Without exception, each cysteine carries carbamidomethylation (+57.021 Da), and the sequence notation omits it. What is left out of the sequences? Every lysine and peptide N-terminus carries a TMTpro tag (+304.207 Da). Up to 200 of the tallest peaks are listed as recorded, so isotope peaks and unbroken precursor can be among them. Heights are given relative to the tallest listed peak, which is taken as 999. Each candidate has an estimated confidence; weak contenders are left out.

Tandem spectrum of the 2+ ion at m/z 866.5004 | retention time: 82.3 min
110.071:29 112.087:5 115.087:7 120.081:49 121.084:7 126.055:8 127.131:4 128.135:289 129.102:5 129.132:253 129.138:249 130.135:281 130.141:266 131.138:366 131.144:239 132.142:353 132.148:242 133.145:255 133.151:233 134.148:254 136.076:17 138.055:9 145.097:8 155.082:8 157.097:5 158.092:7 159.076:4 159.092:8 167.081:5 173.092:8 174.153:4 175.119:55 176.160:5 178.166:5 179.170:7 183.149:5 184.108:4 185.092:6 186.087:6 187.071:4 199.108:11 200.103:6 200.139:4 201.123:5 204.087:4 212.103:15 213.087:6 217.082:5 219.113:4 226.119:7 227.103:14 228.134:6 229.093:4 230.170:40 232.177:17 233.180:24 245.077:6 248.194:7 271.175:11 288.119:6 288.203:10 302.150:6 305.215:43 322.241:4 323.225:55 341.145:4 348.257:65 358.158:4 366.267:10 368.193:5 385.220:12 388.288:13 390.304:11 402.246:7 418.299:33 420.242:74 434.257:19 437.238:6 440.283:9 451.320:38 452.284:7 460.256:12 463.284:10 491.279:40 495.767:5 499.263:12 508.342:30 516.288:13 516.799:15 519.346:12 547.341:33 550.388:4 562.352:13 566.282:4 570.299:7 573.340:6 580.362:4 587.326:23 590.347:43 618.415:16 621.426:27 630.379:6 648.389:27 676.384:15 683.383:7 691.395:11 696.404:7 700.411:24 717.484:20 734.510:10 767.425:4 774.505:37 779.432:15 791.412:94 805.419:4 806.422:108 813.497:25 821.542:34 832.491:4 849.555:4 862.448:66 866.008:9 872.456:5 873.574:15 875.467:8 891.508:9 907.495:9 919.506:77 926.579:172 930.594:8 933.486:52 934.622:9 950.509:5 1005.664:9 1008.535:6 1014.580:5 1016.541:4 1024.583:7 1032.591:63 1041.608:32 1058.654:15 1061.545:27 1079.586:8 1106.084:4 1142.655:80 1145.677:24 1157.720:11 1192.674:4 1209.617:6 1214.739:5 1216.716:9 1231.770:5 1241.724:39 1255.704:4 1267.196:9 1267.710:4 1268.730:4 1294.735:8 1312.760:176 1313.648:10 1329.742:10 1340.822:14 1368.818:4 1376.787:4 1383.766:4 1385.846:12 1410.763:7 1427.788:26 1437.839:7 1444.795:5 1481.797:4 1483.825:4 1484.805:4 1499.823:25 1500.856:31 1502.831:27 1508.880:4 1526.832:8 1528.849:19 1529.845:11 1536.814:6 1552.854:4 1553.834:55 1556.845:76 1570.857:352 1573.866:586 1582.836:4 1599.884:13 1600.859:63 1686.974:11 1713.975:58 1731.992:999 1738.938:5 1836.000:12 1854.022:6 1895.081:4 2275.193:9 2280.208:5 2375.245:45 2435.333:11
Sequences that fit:
#1 DAVTDIIIANNLR (0.99)
PTMs: only the fixed ones; Molecular formula: C69[13C]7H131N19[15N]2O24; Monoisotopic mass: 1730.9851 Da; Precursor mass error: +0.6 ppm; Explained intensity: 65%; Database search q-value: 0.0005; Protein: Guanine nucleotide-binding protein G(o) subunit alpha (Gnao1, P59215); Location: 337-349; Organism: Rattus norvegicus; Measured neutral mass: 1730.986 Da; Order taken from the database: none
Ion assignments: y1 = 175.12, y2 = 288.20, y3 = 402.25, y4 = 516.29, y5 = 587.33, y6 = 700.41, y7 = 813.50, y8 = 926.58, y9 = 1041.61, y10 = 1142.66, y11 = 1241.72, y12 = 1312.76, b1 = 420.24, b2 = 491.28, b3 = 590.35, b4 = 691.40, b5 = 806.42, b6 = 919.51, b7 = 1032.59, b8 = 1145.68, b9 = 1216.72, b11 = 1444.80, y1-NH3 = 158.09, y2-NH3 = 271.18, y3-NH3 = 385.22, y4-NH3 = 499.26, y5-NH3 = 570.30, y6-NH3 = 683.38, y9-NH3 = 1024.58, b7-H2O = 1014.58, a2 = 463.28, a3 = 562.35, a6 = 891.51, prec = 1731.99, Imm-R-NH3 = 112.09, intact tag = 305.22, reporter = 127.13, reporter = 128.14, reporter = 129.13, reporter = 129.14, reporter = 130.14, reporter = 130.14, reporter = 131.14, reporter = 131.14, reporter = 132.14, reporter = 132.15, reporter = 133.15, reporter = 133.15, reporter = 134.15

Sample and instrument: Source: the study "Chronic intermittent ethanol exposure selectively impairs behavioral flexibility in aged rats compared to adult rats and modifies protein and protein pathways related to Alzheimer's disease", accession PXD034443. organism=Rattus norvegicus. Sample details: material: hippocampus; time: aged (70 weeks old at start); tmt mix: ethanol gavage and water gavage rats; fraction: 3. Proteins were digested with trypsin. Recorded on Q Exactive HF.